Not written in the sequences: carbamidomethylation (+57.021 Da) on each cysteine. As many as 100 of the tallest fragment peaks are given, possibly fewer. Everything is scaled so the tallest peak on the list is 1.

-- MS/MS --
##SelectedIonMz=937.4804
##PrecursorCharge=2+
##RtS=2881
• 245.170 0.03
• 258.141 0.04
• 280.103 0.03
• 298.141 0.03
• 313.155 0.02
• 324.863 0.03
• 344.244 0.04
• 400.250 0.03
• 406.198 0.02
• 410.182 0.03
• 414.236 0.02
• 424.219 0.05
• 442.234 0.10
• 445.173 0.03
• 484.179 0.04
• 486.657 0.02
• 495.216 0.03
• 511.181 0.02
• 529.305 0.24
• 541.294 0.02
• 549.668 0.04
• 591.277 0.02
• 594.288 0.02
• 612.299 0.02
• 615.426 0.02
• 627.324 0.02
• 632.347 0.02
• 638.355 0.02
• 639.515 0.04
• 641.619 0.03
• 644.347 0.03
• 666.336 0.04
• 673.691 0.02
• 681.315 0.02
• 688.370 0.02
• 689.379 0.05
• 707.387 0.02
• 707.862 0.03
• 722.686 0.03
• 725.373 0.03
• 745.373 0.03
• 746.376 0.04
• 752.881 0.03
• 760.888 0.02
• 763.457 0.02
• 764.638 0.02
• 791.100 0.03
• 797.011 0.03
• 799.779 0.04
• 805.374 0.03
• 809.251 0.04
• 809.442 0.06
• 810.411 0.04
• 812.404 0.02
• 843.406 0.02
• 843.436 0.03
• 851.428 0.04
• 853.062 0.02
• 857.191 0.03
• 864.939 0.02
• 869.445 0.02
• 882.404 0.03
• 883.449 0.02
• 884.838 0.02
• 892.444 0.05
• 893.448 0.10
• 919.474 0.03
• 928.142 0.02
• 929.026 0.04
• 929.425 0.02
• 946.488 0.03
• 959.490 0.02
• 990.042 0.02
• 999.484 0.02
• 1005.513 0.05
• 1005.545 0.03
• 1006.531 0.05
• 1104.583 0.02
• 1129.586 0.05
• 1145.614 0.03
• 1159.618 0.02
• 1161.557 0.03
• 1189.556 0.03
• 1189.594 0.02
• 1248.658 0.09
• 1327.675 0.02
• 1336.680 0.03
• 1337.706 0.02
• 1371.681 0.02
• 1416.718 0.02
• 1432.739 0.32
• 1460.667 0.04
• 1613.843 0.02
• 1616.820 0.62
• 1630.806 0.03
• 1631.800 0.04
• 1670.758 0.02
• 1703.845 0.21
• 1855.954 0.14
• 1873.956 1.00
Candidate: VASPSPSGSVLFTDEGVPK
Probability: 99%
Mods: none; Calculated monoisotopic mass: 1872.9469 Da; Precursor mass error: -0.4 ppm; Share of listed intensity explained: 57%; Bonds covered: 11 of 18; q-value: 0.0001; Organism: Homo sapiens; Order not shown by the fragments: V1-A2, P4-S5, P6-S7, G8-S9, T13-D14, G16-V17, P18-K19
Annotation: {"400.250": "y4", "529.305": "y5", "745.373": "y7", "892.444": "y8", "1005.513": "y9", "1104.583": "y10", "1248.658": "y12", "1432.739": "y14", "1616.820": "y16", "1703.845": "y17", "258.141": "b3", "442.234": "b5", "869.445": "b10", "1129.586": "b12", "1630.806": "b17", "707.862": "y14-H2O^2", "843.436": "y17-H2O^2", "424.219": "b5-H2O", "851.428": "b10-H2O", "1327.675": "b14-H2O", "414.236": "a5", "1873.956": "p", "1631.800": "b17 iso1"}

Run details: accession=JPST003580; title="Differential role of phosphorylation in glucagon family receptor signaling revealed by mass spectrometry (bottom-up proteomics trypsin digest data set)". Derived from Homo sapiens. The sample: strain: FreeStyle 293-F; material: cells; treatment: glucagon (1-29); dose: 1 µM; time: 10 min. Proteins were digested with trypsin.